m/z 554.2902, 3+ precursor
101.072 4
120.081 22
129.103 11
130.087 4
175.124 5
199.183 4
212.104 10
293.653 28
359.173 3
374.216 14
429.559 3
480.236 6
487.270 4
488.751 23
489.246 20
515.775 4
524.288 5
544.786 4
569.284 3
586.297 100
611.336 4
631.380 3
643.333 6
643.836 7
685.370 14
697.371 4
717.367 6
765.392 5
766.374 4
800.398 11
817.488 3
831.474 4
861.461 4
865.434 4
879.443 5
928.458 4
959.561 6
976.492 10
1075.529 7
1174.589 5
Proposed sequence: PNFKVFQDVPDQAR
Assignment confidence: almost certain
Not ruled out: none
Elemental formula: C75H113N21O22; Calculated monoisotopic mass: 1659.8369 Da; Error: +7.1 ppm; Matched intensity: 76%; Bonds covered: 10 of 13; Protein match: DUF6385 domain-containing protein (DEACI_0546, A0A8S0WM21); Order taken from the database: P1-N2, Q12-R14
Peak assignments:
374.216	y3
489.246	y4
586.297	y5
293.653	y5++
685.370	y6
800.398	y7
928.458	y8
1075.529	y9
1174.589	y10
212.104	b2
359.173	b3
487.270	b4
861.461	b7
976.492	b8
488.751	b8++
643.333	y11-NH3++
480.236	b8-NH3++
101.072	imm(Q)
120.081	imm(F)
643.836	y11-NH3++ isotope

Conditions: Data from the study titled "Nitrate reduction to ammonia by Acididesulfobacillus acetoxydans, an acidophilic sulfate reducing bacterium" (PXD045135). organism=Acididesulfobacillus acetoxydans. Experimental condition: strain: DSM 29876; material: cells; medium: anoxic basal medium with glycerol and yeast extract; time: mid-exponential phase; treatment: sulfate as electron acceptor (20 mM sulfate). The enzyme used for digestion was trypsin. Instrument and fragmentation method: Orbitrap Exploris 480, HCD.